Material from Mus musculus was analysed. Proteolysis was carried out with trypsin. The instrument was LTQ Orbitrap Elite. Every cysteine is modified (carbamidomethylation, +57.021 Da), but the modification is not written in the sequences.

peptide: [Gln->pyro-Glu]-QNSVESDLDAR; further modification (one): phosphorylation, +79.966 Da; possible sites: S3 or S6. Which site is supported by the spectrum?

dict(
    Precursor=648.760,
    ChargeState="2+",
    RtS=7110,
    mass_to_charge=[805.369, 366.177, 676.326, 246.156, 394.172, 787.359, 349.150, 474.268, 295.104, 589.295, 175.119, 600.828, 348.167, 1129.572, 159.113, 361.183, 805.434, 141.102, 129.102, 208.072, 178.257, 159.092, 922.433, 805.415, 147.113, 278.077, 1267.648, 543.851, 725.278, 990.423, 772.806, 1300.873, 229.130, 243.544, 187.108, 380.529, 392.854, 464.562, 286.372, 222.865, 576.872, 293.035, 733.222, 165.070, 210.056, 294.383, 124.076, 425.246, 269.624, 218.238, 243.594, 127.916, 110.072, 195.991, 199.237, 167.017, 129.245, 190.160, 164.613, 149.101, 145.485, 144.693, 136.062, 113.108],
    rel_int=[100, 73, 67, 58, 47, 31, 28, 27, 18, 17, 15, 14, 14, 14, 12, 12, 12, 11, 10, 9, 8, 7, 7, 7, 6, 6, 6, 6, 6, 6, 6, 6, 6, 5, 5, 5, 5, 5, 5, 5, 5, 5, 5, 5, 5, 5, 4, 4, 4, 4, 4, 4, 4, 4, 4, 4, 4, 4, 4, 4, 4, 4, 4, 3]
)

y6 at 676.326 and y7 at 805.369 can be explained by S3 but not by S6. Modified at S3: [Gln->pyro-Glu]-QNS[Phospho]VESDLDAR.

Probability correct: 0.99
What each peak is: 805.37 y7, 676.33 y6, 246.16 y2, 394.17 b4-98, 787.36 y7-18, 474.27 y4, 295.10 b3-98, 589.30 y5, 175.12 y1, 361.18 y3, 208.07 b2-18, 725.28 b7-98, 229.13 y2-17